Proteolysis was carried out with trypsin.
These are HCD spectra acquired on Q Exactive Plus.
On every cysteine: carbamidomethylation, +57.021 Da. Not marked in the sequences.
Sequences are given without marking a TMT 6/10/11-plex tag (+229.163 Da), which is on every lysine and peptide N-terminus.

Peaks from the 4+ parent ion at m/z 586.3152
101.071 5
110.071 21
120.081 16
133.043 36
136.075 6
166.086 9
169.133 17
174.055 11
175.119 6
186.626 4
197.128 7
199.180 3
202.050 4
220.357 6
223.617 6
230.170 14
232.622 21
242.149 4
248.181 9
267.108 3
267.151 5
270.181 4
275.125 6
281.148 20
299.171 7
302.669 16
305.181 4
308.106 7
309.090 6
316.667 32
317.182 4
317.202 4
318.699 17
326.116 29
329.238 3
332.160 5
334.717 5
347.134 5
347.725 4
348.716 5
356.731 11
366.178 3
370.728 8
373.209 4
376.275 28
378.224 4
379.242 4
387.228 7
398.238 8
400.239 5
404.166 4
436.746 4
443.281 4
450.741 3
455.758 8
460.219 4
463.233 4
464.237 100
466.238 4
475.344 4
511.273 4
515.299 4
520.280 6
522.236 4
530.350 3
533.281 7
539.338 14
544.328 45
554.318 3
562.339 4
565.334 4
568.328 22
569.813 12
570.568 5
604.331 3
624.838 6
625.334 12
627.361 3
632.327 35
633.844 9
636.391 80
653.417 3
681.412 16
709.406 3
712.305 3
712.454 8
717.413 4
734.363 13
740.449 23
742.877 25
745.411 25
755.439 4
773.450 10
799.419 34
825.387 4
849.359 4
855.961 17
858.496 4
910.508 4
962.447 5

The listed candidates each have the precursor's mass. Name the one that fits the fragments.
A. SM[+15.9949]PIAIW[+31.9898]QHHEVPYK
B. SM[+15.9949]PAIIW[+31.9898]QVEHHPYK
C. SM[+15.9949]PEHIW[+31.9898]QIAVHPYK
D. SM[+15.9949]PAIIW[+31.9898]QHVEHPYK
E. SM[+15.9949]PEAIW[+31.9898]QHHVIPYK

Select B (SM[+15.9949]PAIIW[+31.9898]QVEHHPYK). The b and y ion matches total 13 for A, 20 for B, 8 for C, 17 for D and 6 for E.

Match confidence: strong, 90%
Annotated peaks: imm Q = 101.071; imm H = 110.071; imm Y = 136.075; intact tag = 230.170; EH internal = 267.108; HH internal = 275.125; b1 = 317.202; y3^2 = 318.699; IW[+31.9898] internal = 332.160; W[+31.9898]Q internal = 347.134; VEH internal = 366.178; y1 = 376.275; y4^2 = 387.228; b2-CH4SO = 400.239; EHH internal = 404.166; y5^2 = 455.758; IW[+31.9898]Q internal = 460.219; b2 = 464.237; y6-H2O^2 = 511.273; y6^2 = 520.280; y10^3 = 533.281; y2 = 539.338; b4-CH4SO = 568.328; y7^2 = 569.813; a4 = 604.331; y8-H2O^2 = 624.838; y8-NH3^2 = 625.334; b4 = 632.327; y8^2 = 633.844; y3 = 636.391; b5-CH4SO = 681.412; a5 = 717.413; y9-NH3^2 = 734.363; y9^2 = 742.877; b5 = 745.411; y4-H2O = 755.439; y4 = 773.450; y10^2 = 799.419; y11^2 = 855.961; b6 = 858.496; y5 = 910.508